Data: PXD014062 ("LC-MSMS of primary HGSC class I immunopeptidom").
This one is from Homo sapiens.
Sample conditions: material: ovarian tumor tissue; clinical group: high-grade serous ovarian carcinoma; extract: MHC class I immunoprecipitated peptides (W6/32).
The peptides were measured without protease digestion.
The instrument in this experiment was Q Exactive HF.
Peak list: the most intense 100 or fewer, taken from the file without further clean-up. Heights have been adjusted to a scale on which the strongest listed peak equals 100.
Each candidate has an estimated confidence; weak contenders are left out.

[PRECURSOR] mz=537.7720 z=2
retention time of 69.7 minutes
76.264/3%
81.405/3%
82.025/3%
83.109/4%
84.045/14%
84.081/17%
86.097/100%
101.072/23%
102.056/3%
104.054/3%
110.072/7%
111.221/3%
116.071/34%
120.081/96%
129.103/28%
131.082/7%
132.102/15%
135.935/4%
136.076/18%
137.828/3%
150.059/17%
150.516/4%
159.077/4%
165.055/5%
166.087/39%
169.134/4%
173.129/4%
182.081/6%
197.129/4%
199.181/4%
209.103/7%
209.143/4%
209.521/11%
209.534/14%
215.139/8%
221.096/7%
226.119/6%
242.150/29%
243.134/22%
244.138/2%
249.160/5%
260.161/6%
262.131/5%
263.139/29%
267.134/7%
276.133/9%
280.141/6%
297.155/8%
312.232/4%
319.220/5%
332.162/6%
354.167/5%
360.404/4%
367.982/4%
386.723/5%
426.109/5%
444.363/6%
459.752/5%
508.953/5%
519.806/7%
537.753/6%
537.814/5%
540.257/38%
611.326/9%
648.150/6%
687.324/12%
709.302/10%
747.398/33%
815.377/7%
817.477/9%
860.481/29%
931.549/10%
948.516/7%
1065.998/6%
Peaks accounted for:
86.097: imm L/I
120.081: imm F
540.257: b5+
242.150: y2-H2O+
101.072: imm Q
243.134: y2-NH3+
136.076: imm Y
132.102: y1+
84.045: imm Q-NH3
687.324: b6+
815.377: b7+
209.103: b2+
110.072: imm H
260.161: y2+
280.141: b3+
332.162: APY internal
262.131: b3-H2O+
244.138: y2-NH3+ iso1
Best candidate: HAAPYFQQL - high
Theoretical neutral mass: 1073.5294 Da | Mass error: +0.0 ppm | Explained intensity: 45% | Bonds covered: 6 of 8 | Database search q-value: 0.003 | Taxon: Homo sapiens | Observed mass: 1073.529 Da | Residues whose order the peaks leave open: H1-A2, P4-Y5